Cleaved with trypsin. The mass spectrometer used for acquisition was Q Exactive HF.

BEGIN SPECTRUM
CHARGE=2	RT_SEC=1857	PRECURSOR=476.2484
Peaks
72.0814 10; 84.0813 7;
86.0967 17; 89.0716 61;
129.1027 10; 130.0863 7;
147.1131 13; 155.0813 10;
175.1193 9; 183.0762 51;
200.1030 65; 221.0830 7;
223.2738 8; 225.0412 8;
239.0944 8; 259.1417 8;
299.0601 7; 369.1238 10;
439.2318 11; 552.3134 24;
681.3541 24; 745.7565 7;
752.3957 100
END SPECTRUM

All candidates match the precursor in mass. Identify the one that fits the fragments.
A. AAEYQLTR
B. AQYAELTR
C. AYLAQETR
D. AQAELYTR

D; AQAELYTR. Tally of matched b and y ions: 1 for A, 3 for B, 1 for C and 6 for D.

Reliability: 99%
Identified fragments:
y(6): 752.3957
b(2): 200.1030
b(2)-NH3: 183.0762
y(5): 681.3541
y(4): 552.3134
immonium L/I: 86.0967
y(3): 439.2318
y(1): 175.1193
y(2)-NH3: 259.1417